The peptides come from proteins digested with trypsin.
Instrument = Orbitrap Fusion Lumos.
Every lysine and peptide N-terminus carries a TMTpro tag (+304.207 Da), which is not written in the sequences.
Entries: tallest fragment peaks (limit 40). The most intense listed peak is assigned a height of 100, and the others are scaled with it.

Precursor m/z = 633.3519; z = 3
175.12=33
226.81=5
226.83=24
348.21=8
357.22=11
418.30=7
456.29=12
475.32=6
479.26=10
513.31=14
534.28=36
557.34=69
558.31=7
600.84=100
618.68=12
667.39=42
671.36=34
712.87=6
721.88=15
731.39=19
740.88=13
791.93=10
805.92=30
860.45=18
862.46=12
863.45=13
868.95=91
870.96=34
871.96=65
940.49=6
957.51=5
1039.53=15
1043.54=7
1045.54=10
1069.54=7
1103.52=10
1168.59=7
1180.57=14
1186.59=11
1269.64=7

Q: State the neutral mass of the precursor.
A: Mass (neutral) 1897.034 Da, computed as (m/z − 1.00728) × 3.

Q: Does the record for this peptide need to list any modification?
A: No, nothing to report.

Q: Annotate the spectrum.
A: 175.12 is y1, 348.21 is b4-H2O(2+), 357.22 is b4(2+), 418.30 is b1, 456.29 is y4, 475.32 is b2, 479.26 is y8(2+), 557.34 is y5, 671.36 is b9(2+), 712.87 is b10-H2O(2+), 721.88 is b10(2+), 740.88 is y13(2+), 805.92 is b12(2+), 862.46 is b13(2+), 940.49 is y8-NH3, 957.51 is y8, 1168.59 is y10-NH3, 1269.64 is y11-NH3

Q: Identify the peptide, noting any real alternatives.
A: IGHTVEREDTPAIR (confidence 99%)